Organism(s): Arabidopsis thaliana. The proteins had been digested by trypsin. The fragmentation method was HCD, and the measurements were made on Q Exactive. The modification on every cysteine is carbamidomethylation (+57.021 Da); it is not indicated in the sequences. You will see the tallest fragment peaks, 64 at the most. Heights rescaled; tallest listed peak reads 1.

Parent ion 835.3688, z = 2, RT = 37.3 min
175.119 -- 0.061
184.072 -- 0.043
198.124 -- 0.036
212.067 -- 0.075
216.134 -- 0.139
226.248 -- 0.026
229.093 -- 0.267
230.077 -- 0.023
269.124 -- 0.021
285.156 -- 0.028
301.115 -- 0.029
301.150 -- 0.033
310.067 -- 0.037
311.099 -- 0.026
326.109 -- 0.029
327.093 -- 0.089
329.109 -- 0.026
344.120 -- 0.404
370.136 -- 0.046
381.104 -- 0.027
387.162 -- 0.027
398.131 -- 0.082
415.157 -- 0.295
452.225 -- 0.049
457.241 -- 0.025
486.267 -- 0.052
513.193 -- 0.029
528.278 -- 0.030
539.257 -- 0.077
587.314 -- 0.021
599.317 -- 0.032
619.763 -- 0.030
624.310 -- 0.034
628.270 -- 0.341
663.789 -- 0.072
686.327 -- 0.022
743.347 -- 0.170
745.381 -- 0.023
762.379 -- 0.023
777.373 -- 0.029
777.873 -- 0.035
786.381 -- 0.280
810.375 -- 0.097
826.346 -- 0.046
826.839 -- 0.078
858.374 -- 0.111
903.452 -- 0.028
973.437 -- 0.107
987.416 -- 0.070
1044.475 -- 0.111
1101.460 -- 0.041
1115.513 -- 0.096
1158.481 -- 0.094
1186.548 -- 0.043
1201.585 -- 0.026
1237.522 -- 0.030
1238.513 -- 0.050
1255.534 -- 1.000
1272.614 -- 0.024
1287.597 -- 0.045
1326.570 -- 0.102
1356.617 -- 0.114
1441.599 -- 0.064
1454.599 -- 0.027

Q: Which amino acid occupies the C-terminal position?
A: Arginine, i.e. R.

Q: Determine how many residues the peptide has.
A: It has 15 residues.

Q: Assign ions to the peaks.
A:
175.12 → y1 +R
624.31 → y5
810.38 → y7 +GE
973.44 → y8 +Y
1044.48 → y9 +A
1115.51 → y10 +A
1186.55 → y11 +A
1287.60 → y12 +T
1454.60 → y13 +S[+79.9663]
216.13 → b2 +SK
1356.62 → y13-H3PO4
198.12 → b2-H2O
285.16 → b3-H3PO4
457.24 → b5-H3PO4
528.28 → b6-H3PO4
599.32 → b7-H3PO4
762.38 → b8-H3PO4
786.38 → p-H3PO4^2

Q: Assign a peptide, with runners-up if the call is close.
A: SKS[+79.9663]TAAAYGESFSQR, probability 0.98

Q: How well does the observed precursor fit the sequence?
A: Expected m/z 835.3645; deviation +5.1 ppm.